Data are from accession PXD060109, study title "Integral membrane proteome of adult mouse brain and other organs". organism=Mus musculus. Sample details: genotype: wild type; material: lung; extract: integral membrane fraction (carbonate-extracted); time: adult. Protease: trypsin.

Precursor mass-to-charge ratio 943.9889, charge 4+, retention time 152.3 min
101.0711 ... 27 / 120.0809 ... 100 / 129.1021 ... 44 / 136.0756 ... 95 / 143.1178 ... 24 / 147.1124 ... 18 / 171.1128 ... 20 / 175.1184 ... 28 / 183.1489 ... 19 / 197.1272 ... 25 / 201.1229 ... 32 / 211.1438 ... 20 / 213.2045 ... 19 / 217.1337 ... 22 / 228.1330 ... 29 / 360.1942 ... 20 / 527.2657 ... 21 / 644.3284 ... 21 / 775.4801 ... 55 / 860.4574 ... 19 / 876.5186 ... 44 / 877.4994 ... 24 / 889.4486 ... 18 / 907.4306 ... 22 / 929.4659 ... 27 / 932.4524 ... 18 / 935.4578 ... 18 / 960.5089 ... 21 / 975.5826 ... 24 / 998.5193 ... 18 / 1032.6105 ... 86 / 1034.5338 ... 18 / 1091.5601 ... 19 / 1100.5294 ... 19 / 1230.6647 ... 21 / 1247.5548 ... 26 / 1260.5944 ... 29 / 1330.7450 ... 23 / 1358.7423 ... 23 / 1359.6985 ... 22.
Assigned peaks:
147.1124	y1 +K
775.4801	y7
876.5186	y8 +T
975.5826	y9 +V
1032.6105	y10 +G
929.4659	b10
1260.5944	b13 +SED
129.1021	y1-18
143.1178	internal-AV-28
171.1128	internal-AV
201.1229	internal-VT
228.1330	internal-VGA
360.1942	internal-VM[Oxidation]L
120.0809	Imm-F
136.0756	Imm-Y
Proposed sequence: IAVDGPFGTASEDVFSYEVVM[Oxidation]LVGAGIGVTPFASILK
Conf.: 0.60
Precursor neutral mass: 3771.926 Da